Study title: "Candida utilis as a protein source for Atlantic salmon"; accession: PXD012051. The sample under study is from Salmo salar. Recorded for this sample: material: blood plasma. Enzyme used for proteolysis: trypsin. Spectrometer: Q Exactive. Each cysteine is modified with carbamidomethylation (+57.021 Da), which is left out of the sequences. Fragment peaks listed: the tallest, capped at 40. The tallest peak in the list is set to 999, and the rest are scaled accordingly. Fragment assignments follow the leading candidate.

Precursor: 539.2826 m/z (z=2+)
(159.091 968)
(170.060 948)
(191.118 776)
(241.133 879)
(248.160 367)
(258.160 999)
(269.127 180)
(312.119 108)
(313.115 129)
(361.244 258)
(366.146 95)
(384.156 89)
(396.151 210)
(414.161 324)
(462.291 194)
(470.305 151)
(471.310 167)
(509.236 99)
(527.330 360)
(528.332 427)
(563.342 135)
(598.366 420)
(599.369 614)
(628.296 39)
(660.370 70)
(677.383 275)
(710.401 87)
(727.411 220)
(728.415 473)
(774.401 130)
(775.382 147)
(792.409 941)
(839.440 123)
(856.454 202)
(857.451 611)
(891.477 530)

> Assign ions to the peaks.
{"a2": 258.16, "imm(W)": 159.09, "y7": 792.41, "y8": 891.48, "y2": 248.16, "y6": 677.38, "y3": 361.24, "y4": 462.29, "y7-NH3": 775.38, "y5": 563.34, "y7-H2O": 774.40}

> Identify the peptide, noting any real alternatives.
* WVDNTTLTK, secure, 99%
Further peaks fit a co-eluting peptide: AFEEAGPVVR (2+), giving y4 470.31, y5 527.33, y6 598.37, y7 727.41, y8 856.45